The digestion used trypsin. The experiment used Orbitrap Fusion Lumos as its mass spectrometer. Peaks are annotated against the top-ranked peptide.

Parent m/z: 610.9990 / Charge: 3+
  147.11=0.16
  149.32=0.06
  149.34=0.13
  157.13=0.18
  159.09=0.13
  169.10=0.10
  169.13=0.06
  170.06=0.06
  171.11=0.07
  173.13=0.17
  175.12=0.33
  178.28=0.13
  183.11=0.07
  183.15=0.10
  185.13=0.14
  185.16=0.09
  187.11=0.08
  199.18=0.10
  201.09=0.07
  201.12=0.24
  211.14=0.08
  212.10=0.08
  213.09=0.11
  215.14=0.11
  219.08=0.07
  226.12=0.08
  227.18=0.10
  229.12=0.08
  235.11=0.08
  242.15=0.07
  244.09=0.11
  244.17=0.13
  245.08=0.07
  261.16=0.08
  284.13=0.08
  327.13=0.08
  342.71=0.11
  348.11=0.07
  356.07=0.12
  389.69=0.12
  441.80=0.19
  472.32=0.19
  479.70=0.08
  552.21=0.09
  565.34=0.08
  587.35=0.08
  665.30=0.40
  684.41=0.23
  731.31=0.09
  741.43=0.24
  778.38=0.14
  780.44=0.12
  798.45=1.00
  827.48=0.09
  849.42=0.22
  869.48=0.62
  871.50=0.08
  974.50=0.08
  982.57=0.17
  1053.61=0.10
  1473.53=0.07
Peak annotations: 175.12 y(1) | 472.32 y(4) | 587.35 y(5) | 684.41 y(6) | 342.71 y(6) 2+ | 741.43 y(7) | 798.45 y(8) | 869.48 y(9) | 982.57 y(10) | 1053.61 y(11) | 219.08 b(2) | 552.21 b(5) | 665.30 b(6) | 778.38 b(7) | 849.42 b(8) | 780.44 y(8)-H2O | 157.13 internal LA-CO | 185.13 internal LA | 199.18 internal LL-CO | 201.12 internal DL-CO | 212.10 internal GGP | 213.09 internal PD | 227.18 internal LL | 229.12 internal DL | 242.15 internal IAG | 261.16 internal FL | 327.13 internal GGPD
Possible peptides:
* M[+15.9949]ADAFLLAIAGGPDLLAR | 0.99
PTMs: oxidation on M1 | Calculated mass: 1829.9710 Da | Error: +2.3 ppm | Backbone bonds with an ion: 12 of 17 | Precursor neutral mass: 1829.975 Da | Residues whose order the peaks leave open: M1-A2, D3-F5, L15-A17